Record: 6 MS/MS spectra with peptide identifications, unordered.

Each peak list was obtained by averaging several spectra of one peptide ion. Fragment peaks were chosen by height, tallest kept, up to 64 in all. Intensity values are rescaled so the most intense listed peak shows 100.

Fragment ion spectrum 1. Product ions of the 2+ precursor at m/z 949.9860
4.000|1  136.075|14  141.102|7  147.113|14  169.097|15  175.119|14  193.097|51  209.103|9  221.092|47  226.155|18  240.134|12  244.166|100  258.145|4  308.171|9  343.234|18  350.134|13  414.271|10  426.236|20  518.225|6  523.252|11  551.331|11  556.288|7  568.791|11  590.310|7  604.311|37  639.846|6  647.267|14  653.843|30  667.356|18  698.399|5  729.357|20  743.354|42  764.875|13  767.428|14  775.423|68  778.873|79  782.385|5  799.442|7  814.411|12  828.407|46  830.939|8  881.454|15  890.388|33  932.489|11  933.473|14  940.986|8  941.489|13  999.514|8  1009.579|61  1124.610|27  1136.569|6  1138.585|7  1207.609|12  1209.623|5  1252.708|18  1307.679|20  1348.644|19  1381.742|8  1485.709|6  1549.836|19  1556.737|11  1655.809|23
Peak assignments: y1 at 147.113 | y2 at 244.166 | y3 at 343.234 | y4 at 414.271 | y5 at 551.331 | y6 at 698.399 | y7 at 799.442 | y9 at 1009.579 | y10 at 1124.610 | y11 at 1252.708 | y12 at 1381.742 | y14 at 1549.836 | y14 2+ at 775.423 | b2 at 221.092 | b3 at 350.134 | b5 at 518.225 | b6 at 647.267 | b8 at 890.388 | b12 at 1348.644 | b13 at 1485.709 | b13 2+ at 743.354 | b14 at 1556.737 | b14 2+ at 778.873 | b15 at 1655.809 | b15 2+ at 828.407 | y2-H2O at 226.155 | y15-H2O 2+ at 830.939 | a2 at 193.097 | precursor-H2O 2+ at 940.986 | internal PA-CO at 141.102 | internal PA at 169.097 | internal HA at 209.103 | internal EK-H2O at 240.134 | internal EK at 258.145 | internal HAV at 308.171 | internal PAEK at 426.236 | internal PITFHA at 667.356 | immonium Y at 136.075 | precursor-H2O 2+ isotope at 941.489
Suggested sequence: GYEPAEKDPITFHAVPK
Estimated confidence: 99%
Modifications: none | Chemical formula: C88H131N21O26 | Protein's organism: Escherichia coli | Order not shown by the fragments: G1-Y2, P4-A5, P9-I10

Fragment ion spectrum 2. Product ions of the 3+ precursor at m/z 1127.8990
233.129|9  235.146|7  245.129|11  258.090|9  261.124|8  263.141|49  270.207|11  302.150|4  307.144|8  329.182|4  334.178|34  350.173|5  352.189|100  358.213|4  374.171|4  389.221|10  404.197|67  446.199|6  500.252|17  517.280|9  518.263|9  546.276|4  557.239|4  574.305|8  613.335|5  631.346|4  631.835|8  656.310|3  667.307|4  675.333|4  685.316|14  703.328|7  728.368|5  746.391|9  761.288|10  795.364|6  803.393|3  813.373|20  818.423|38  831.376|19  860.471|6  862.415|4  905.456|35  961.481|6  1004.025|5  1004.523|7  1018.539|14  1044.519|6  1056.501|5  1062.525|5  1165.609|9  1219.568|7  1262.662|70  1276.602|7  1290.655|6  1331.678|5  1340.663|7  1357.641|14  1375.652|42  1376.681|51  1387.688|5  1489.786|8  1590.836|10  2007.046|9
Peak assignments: y2 at 307.144 | y3 at 404.197 | y4 at 517.280 | y5 at 574.305 | y7 at 818.423 | y8 at 905.456 | y9 at 1018.539 | y10 at 1165.609 | y11 at 1262.662 | y11 2+ at 631.835 | y13 at 1489.786 | y14 at 1590.836 | y18 at 2007.046 | y18 2+ at 1004.025 | b8 at 703.328 | b11 at 1056.501 | b12 at 1219.568 | b14 at 1375.652 | y4-NH3 at 500.252 | y24-NH3 2+ at 1331.678 | b8-H2O at 685.316 | b9-H2O at 813.373 | b14-H2O at 1357.641 | a8 at 675.333 | internal PY-CO at 233.129 | internal PF at 245.129 | internal PC(cam) at 258.090 | internal PY at 261.124 | internal PFG at 302.150 | internal TLN at 329.182 | internal PFL at 358.213 | internal PQYG at 446.199 | internal PYGVT at 518.263 | internal PYGVTL at 631.346 | y18 2+ isotope at 1004.523
Suggested sequence: GTGTESGIQPQYGVPYGVTLNPFLSPFGLPC(cam)K
Estimated confidence: 99%
Modifications: carbamidomethylation on C31 | Chemical formula: C155H233N37O46S | Protein's organism: Escherichia coli | Order not shown by the fragments: G1-I8, Q9-Q11, G13-V14, P15-V18, L20-N21, P26-F27, C31-K32

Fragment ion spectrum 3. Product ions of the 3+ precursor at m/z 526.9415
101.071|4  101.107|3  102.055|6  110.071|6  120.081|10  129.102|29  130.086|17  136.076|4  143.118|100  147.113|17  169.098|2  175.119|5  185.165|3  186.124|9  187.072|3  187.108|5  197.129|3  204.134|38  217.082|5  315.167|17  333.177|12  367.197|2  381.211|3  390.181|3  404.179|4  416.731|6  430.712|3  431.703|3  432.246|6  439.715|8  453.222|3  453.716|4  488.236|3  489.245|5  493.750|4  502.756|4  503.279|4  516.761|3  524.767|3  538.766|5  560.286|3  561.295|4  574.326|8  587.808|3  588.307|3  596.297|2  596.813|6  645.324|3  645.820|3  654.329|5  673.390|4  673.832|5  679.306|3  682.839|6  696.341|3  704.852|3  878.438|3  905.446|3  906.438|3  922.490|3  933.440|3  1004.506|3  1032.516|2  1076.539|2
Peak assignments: y1 at 147.113 | y2 at 204.134 | y3 at 333.177 | y4 at 432.246 | y5 at 503.279 | y6 at 574.326 | y7 at 673.390 | y13 2+ at 654.329 | y14 2+ at 704.852 | b7 at 679.306 | b9 at 906.438 | b11 at 1076.539 | y1-H2O at 129.102 | y1-NH3 at 130.086 | y2-H2O at 186.124 | y2-NH3 at 187.108 | y3-H2O at 315.167 | y13-H2O 2+ at 645.324 | y13-NH3 2+ at 645.820 | y14-NH3 2+ at 696.341 | a2 at 143.118 | a9 at 878.438 | internal EG at 187.072 | immonium Q at 101.071 | immonium K at 101.107 | immonium E at 102.055
Suggested sequence: GLTDAAQQVVAAVEGK plus a sodium ion in place of a proton (+21.982 Da), site not determined
Estimated confidence: 99%
Protein's organism: Escherichia coli

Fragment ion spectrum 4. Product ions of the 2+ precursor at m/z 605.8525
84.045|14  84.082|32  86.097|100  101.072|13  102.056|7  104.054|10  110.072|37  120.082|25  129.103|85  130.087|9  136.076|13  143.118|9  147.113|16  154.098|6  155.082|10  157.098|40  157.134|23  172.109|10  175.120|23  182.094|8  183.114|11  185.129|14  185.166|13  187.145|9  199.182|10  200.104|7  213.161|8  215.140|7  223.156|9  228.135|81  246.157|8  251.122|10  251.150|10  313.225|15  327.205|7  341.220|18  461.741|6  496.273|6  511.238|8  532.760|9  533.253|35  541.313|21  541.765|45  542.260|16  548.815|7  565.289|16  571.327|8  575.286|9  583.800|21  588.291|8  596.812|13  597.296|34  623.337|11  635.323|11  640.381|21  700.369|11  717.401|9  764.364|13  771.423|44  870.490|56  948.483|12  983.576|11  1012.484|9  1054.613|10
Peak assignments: y1 at 147.113 | y5 at 541.313 | y6 at 640.381 | y7 at 771.423 | y8 at 870.490 | y9 at 983.576 | y10 at 1054.613 | b2 at 157.098 | b3 at 228.135 | b4 at 341.220 | b6 at 571.327 | y1-NH3 at 130.087 | a2 at 129.103 | a4 at 313.225 | internal AI-CO at 157.134 | internal AI at 185.129 | internal IV-CO at 185.166 | internal IV at 213.161 | immonium K-NH3 at 84.082 | immonium L/I at 86.097 | immonium M at 104.054 | immonium H at 110.072
Suggested sequence: GVAIVMVGHVTK
Estimated confidence: 99%
Modifications: none | Chemical formula: C54H95N15O14S | Protein's organism: Escherichia coli | Order not shown by the fragments: G1-V2, G8-T11

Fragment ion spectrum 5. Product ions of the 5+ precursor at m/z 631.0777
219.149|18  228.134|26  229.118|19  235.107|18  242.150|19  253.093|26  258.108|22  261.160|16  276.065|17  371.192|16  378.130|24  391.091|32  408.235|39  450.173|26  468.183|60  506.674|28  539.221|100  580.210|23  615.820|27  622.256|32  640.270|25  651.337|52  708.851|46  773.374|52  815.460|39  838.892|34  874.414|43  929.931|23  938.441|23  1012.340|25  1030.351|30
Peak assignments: y6 at 815.460 | y6 2+ at 408.235 | y10 2+ at 615.820 | y11 2+ at 651.337 | y12 2+ at 708.851 | y13 2+ at 773.374 | y14 2+ at 838.892 | y15 2+ at 874.414 | y16 2+ at 938.441 | b2 at 253.093 | b5 at 468.183 | b6 at 539.221 | b7 at 640.270 | b10 at 1030.351 | y16-NH3 2+ at 929.931 | b5-H2O at 450.173 | b7-H2O at 622.256 | b10-H2O at 1012.340 | b10-H2O 2+ at 506.674 | b11-H2O 2+ at 580.210 | internal VQ at 228.134 | internal DL at 229.118 | internal C(cam)D at 276.065 | internal DDF at 378.130 | internal C(cam)DD at 391.091
Suggested sequence: HDGSAATC(cam)DDFVQAMEDASNVDLSHFRR
Estimated confidence: 90%
Modifications: carbamidomethylation on C8 | Chemical formula: C129H195N41O48S2 | Protein's organism: Escherichia coli | Order not shown by the fragments: H1-D2, G3-A5, C8-D10, F11-V12, S19-D22, L23-R28

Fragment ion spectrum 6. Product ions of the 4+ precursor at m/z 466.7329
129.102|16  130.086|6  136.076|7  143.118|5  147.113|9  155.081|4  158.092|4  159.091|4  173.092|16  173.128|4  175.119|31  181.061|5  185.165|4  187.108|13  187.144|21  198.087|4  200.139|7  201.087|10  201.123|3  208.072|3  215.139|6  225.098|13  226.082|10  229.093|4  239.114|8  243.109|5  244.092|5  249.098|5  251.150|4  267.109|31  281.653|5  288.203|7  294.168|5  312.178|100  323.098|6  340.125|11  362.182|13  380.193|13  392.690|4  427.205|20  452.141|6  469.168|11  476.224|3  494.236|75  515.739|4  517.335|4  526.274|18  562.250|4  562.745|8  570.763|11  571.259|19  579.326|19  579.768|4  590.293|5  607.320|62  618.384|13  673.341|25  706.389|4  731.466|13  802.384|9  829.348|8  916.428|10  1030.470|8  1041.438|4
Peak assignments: y1 at 175.119 | y2 at 312.178 | y3 at 427.205 | y4 at 526.274 | y5 at 673.341 | y6 at 802.384 | y7 at 916.428 | y8 at 1030.470 | y8 2+ at 515.739 | y9 2+ at 579.768 | b2 at 267.109 | b3 at 380.193 | b4 at 494.236 | b5 at 607.320 | b6 at 706.389 | y1-NH3 at 158.092 | y2-H2O at 294.168 | y6-H2O 2+ at 392.690 | y9-H2O 2+ at 570.763 | y9-NH3 2+ at 571.259 | b2-H2O at 249.098 | b3-H2O at 362.182 | b4-H2O at 476.224 | b5-NH3 at 590.293 | a2 at 239.114 | a5 at 579.326 | internal NE-H2O at 226.082 | internal NN at 229.093 | internal QN at 243.109 | internal NE at 244.092
Suggested sequence: HELNIVQNNEFVDHR
Estimated confidence: 99%
Modifications: none | Chemical formula: C80H122N26O26 | Protein's organism: Escherichia coli | Order not shown by the fragments: H1-E2

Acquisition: Sample organism: Escherichia coli. Dissociation method: HCD.